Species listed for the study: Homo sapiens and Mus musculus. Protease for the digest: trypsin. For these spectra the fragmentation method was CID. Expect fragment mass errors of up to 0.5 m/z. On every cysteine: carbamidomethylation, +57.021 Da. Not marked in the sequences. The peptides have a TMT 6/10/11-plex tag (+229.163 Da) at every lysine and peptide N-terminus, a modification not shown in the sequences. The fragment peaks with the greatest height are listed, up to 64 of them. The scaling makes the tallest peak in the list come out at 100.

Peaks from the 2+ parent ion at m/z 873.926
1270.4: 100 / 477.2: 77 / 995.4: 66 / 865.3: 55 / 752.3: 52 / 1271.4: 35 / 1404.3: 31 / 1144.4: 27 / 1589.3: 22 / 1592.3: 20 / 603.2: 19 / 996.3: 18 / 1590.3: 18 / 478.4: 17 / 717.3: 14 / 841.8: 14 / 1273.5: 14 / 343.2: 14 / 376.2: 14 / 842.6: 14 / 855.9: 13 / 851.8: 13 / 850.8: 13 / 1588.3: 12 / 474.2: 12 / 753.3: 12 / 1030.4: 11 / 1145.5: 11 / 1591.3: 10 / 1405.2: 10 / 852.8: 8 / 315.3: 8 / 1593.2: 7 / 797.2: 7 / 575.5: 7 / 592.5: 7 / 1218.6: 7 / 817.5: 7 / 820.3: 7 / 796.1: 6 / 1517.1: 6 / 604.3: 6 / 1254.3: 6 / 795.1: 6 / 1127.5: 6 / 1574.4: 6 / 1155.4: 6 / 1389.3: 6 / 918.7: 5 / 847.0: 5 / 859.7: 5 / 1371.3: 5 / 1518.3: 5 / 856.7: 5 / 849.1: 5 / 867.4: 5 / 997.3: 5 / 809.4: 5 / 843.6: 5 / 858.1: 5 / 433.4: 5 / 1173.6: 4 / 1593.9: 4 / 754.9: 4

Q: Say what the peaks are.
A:
315.3 a1
343.2 b1
376.2 y1
474.2 b2
477.2 y2
478.4 y2 13C
603.2 b3
604.3 b3 13C
717.3 b4
752.3 y4
753.3 y4 13C
865.3 precursor-H2O++
867.4 y5
995.4 b6
996.3 b6 13C
1030.4 y6
1144.4 y7
1145.5 y7 13C
1155.4 b7
1270.4 b8
1271.4 b8 13C
1273.5 y8
1404.3 y9
1405.2 y9 13C

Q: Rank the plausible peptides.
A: IMENYDCDTK (firm, 99%)

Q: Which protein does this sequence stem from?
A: ATP-binding cassette sub-family F member 3 (Abcf3, Q8K268, Mus musculus), residues 96 to 105.

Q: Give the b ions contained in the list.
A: b1, b2, b3, b4, b6, b7 and b8.